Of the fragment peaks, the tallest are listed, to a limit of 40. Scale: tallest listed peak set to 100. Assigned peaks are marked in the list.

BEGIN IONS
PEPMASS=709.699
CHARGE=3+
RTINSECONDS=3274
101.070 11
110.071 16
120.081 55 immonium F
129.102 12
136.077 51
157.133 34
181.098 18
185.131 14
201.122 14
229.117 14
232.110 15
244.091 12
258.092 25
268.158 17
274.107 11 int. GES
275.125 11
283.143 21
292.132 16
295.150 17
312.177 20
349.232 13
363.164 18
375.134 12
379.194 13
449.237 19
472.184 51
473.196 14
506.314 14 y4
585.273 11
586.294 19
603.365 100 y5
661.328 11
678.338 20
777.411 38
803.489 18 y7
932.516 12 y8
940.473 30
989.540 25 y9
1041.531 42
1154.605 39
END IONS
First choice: EKDFFPGLGFGESIPAFLR
Conf.: 90%
PTMs: none | Theoretical neutral mass: 2126.0837 Da | Bonds covered: 5 of 18 | Source protein: Translin associated factor X interacting protein 1 (TSNAXIP1, G1SQQ7) | Position in protein: 418-436 | Taxon: Oryctolagus cuniculus | Neutral mass: 2126.075 Da

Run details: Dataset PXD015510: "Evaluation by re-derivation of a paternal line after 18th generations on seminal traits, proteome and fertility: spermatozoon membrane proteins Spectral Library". The sample derives from Oryctolagus cuniculus cuniculus. Conditions of this sample: strain: paternal line R; material: spermatozoa. The peptides result from digestion with trypsin. Measured on TripleTOF 5600.